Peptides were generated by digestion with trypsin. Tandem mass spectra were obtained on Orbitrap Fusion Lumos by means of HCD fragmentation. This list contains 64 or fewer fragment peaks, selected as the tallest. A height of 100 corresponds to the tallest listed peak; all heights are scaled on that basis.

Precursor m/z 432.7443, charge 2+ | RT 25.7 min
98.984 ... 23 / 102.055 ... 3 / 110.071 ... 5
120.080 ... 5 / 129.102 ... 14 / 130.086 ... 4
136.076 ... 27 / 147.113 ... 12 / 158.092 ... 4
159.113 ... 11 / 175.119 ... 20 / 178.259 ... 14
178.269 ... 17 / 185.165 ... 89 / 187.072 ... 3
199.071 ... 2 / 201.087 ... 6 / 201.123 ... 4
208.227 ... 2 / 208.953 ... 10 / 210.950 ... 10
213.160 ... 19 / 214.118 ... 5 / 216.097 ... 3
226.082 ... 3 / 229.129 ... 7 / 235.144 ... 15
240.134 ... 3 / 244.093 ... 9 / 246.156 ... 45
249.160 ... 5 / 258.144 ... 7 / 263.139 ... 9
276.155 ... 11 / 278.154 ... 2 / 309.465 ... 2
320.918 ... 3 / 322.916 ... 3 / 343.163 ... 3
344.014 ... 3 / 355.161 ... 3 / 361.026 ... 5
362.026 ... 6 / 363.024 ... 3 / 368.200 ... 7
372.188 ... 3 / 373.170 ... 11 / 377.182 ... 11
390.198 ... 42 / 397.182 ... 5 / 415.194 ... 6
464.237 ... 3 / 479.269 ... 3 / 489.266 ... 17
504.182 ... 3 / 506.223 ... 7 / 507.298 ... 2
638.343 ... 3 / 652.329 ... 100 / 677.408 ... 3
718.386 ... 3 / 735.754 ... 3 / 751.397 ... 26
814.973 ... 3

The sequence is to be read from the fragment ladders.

At charge 2+, a precursor m/z of 432.7443 gives a neutral mass of 863.474 Da.

With water plus a proton (19.018) as the starting point, the y ladder from the C-terminus reads:
y1 147.113: +128.095 = K
y2 276.155: +129.042 = E
y3 390.198: +114.043 = N
y4 489.266: +99.068 = V
y5 652.329: +163.063 = Y
y6 751.397: +99.068 = V
Gap from the last y ion to MH+: 113.08 = L/I

Record: peptide IVYVNEK, matched; mass 863.475 Da, calculated. Telling L from I takes more than these masses.

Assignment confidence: 99%
Matched peaks: 652.329 -> y5; 185.165 -> a2; 390.198 -> y3; 136.076 -> Imm-Y; 751.397 -> y6; 213.160 -> b2; 489.266 -> y4; 235.144 -> int. VY-CO; 129.102 -> y1-H2O; 147.113 -> y1; 377.182 -> int. YVN; 276.155 -> y2; 373.170 -> y3-NH3; 263.139 -> int. VY; 244.093 -> int. NE; 258.144 -> y2-H2O; 506.223 -> int. YVNE; 214.118 -> int. VN; 130.086 -> y1-NH3; 226.082 -> int. NE-H2O; 102.055 -> Imm-E; 372.188 -> y3-H2O; 216.097 -> int. NE-CO; 343.163 -> int. VNE